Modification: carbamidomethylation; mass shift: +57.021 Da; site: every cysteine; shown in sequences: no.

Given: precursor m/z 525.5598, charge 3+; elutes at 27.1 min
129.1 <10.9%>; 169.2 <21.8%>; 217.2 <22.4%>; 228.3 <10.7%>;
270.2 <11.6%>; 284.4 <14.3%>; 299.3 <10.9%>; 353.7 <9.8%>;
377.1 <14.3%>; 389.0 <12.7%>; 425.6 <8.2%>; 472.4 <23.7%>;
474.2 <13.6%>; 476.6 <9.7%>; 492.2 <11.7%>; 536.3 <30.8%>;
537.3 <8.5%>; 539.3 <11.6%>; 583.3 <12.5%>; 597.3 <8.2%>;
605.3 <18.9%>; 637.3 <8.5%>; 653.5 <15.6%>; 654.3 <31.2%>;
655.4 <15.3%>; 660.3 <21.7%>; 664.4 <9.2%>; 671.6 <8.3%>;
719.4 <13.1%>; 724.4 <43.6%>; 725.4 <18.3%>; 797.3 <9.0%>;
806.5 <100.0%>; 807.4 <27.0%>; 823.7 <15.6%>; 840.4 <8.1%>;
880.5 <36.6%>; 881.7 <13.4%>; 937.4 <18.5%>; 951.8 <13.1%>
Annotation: y5 at 536.3 | y6 +Q at 664.4 | y8(2+) +DA at 425.6 | b5 at 597.3 | b5(2+) at 299.3 | b6 +G at 654.3 | b8 +AD at 840.4 | y1-H2O at 129.1 | y5 iso1 at 537.3 | b6 iso1 at 655.4
Possible peptides:
#1 [Carbamyl]-HPGDFGADAQGAM[Oxidation]NK (0.25)

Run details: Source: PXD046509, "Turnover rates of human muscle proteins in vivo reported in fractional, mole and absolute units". This one is from Homo sapiens. Enzyme used for proteolysis: trypsin. How were the spectra acquired? On Q Exactive HF, using HCD. Low-resolution MS/MS; allow 0.5 m/z on fragment masses.